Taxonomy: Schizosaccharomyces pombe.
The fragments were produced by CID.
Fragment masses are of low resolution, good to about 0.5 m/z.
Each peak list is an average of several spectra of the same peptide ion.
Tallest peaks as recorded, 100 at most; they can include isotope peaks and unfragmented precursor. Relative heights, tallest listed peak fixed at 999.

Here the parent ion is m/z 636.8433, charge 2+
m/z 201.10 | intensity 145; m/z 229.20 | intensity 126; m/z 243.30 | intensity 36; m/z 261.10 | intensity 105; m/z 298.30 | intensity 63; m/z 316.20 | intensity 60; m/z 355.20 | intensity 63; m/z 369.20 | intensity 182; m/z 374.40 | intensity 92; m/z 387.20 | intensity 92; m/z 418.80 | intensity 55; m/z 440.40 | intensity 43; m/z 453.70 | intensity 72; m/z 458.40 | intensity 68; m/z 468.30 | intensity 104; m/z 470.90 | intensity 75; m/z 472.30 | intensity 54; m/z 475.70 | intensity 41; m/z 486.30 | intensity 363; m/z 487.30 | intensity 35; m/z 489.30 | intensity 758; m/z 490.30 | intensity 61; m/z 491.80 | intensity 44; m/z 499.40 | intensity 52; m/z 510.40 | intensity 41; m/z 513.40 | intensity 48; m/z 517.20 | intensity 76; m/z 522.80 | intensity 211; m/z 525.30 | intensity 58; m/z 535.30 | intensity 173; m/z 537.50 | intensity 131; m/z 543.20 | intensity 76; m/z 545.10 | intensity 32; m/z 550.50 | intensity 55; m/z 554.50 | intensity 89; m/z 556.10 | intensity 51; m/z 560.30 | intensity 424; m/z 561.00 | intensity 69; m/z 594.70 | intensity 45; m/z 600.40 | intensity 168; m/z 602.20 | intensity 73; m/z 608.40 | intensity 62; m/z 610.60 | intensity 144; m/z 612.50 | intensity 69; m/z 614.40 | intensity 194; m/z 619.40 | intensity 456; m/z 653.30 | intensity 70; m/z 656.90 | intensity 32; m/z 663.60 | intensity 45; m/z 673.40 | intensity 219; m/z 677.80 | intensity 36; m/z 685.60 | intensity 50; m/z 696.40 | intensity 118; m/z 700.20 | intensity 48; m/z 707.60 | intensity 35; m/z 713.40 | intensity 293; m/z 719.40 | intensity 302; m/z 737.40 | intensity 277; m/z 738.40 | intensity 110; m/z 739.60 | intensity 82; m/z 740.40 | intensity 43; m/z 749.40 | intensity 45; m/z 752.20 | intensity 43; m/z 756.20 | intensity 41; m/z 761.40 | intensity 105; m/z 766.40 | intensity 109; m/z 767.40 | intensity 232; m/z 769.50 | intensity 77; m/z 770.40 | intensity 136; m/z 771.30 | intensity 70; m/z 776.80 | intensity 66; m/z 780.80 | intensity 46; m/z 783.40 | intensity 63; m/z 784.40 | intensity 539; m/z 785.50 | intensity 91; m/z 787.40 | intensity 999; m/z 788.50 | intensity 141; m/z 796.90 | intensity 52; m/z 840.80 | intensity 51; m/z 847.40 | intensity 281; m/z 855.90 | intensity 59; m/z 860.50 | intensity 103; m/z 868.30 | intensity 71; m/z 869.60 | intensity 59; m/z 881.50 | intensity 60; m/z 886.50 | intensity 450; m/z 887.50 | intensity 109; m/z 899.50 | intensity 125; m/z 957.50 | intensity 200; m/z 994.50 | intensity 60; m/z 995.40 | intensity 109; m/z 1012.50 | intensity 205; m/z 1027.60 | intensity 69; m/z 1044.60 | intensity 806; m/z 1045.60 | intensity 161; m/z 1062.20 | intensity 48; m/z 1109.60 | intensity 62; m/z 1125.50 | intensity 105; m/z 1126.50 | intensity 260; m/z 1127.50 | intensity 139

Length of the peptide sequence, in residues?
The peptide is 12 residues long.

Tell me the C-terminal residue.
Lysine (K).

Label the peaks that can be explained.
{"201.10": "a2+", "229.20": "b2+", "261.10": "y2+", "316.20": "b3+", "369.20": "b4-H2O+", "387.20": "b4+", "468.30": "b5-H2O+", "472.30": "y4-NH3+", "486.30": "b5+", "487.30": "b5+ 13C", "489.30": "y4+", "490.30": "y4+ 13C", "522.80": "y10++", "560.30": "y5+", "600.40": "b6+", "673.40": "y6+", "696.40": "b7-NH3+", "713.40": "b7+", "766.40": "b8-H2O+", "767.40": "b8-NH3+", "769.50": "y7-H2O+", "770.40": "y7-NH3+", "771.30": "y7-NH3+ 13C", "784.40": "b8+", "785.50": "b8+ 13C", "787.40": "y7+", "788.50": "y7+ 13C", "881.50": "b9-H2O+", "886.50": "y8+", "887.50": "y8+ 13C", "899.50": "b9+", "957.50": "y9+", "994.50": "b10-H2O+", "1012.50": "b10+", "1027.60": "y10-NH3+", "1044.60": "y10+", "1045.60": "y10+ 13C", "1109.60": "b11-NH3+", "1126.50": "b11+", "1127.50": "b11+ 13C"}

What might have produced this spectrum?
DISAVNLADLNK
Est. probability: 99%

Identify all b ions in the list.
b2, b3, b4, b5, b6, b7, b8, b9, b10 and b11.